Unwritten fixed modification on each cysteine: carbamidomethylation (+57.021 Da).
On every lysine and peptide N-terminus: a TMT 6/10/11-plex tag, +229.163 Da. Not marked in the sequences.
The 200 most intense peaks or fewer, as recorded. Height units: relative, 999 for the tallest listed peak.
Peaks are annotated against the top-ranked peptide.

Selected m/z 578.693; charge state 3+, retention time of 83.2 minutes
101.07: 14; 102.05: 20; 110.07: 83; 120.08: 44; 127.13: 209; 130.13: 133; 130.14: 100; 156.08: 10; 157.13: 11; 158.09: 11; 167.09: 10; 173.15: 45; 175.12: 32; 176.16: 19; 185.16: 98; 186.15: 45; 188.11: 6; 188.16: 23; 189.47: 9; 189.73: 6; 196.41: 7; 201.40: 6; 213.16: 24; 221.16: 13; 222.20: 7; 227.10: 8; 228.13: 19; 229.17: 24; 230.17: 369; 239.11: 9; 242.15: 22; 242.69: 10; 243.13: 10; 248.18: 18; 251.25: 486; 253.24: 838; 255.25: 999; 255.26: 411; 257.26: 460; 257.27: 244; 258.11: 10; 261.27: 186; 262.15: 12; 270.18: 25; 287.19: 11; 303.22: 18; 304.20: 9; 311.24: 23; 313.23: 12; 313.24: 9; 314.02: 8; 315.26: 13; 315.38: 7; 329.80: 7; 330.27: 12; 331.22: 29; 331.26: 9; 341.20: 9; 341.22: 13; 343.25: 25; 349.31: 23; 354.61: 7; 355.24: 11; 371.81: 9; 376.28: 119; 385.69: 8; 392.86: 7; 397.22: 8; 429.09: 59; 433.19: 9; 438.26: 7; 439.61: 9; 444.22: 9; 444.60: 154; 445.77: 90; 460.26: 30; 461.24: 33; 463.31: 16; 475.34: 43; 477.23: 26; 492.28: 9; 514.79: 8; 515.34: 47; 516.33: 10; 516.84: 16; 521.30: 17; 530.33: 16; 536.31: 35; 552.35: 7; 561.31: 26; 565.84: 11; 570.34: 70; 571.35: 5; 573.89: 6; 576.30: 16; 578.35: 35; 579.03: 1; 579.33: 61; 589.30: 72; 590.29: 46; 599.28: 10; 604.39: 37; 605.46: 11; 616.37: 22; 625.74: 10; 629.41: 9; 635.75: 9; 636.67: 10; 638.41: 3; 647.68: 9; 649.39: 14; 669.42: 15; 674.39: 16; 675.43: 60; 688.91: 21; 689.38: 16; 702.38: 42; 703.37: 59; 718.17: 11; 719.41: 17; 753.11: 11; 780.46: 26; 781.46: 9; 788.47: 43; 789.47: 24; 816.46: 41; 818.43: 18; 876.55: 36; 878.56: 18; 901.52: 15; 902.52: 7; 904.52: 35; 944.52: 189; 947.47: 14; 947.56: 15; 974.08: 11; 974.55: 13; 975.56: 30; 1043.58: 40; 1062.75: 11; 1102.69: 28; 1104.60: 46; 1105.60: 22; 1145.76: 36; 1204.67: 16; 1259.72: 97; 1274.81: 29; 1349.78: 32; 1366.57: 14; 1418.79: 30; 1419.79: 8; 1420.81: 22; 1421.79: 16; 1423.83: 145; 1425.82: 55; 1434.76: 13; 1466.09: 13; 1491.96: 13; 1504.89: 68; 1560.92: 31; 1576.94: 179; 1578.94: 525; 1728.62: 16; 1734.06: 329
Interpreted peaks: 376.28 = y1 +K, 475.34 = y2 +V, 604.39 = y3 +E, 675.43 = y4 +A, 516.84 = y5^2+ +K, 1145.76 = y6 +L, 1274.81 = y7 +E, 331.22 = b1 +T, 460.26 = b2 +E, 589.30 = b3 +E, 702.38 = b4 +L, 530.33 = b5^2+ +K, 565.84 = b6^2+ +A, 1259.72 = b7 +E, 303.22 = a1, 561.31 = a3, 674.39 = a4, 1734.06 = parent, 102.05 = immonium E, 230.17 = cleaved tag, 127.13 = reporter ion, 130.13 = reporter ion, 130.14 = reporter ion
Plausible peptides: {"TEELKAEVK": 0.90}
Formula: C69[13C]12H139N14[15N]3O23 | Bonds covered: 8 of 8 | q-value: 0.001 | Source protein: Glutathione S-transferase rho (A0A3Q2E7J5) | Measured neutral mass: 1733.057 Da | Order not shown by the fragments: none

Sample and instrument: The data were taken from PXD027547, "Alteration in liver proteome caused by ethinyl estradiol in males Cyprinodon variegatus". Organism: Cyprinodon variegatus. For digestion, trypsin was used. The experiment used LTQ Orbitrap Elite as its mass spectrometer.